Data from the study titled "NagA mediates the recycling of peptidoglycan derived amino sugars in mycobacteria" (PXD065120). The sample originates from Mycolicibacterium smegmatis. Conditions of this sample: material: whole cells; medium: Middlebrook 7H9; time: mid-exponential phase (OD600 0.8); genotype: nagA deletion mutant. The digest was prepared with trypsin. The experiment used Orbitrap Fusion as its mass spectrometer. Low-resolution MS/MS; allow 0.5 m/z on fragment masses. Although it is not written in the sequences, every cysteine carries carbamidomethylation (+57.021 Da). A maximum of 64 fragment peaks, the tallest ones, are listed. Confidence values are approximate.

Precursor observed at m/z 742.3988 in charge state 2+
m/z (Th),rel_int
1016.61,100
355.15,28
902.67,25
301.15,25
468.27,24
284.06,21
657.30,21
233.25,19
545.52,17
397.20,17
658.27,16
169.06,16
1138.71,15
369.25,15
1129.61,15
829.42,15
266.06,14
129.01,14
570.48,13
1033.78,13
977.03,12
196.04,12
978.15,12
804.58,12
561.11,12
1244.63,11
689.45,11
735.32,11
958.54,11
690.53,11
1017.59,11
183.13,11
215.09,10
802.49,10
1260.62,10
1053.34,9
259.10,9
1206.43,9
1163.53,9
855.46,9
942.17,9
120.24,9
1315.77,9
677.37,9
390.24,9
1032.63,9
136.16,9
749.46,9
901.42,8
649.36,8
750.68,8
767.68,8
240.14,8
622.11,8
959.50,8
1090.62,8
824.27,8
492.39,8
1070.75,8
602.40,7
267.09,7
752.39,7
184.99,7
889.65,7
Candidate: APADLPDGFGVAVVR
How sure: high
PTMs: none
Monoisotopic mass: 1482.7831 Da
Precursor error: -0.0 ppm
Intensity explained: 27%
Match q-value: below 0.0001
Protein match: tRNA adenosine deaminase (MSMEI_6162, I7GFN1)
Location: 6-20
Residues the ladder does not order: A1-P2, P6-D7, G8-R15
Annotation: {"b2": 169.06, "b3": 240.14, "b4": 355.15, "b5": 468.27, "y8": 804.58, "y10": 1016.61, "y10 13C": 1017.59, "y11": 1129.61, "y12": 1244.63, "y13": 1315.77}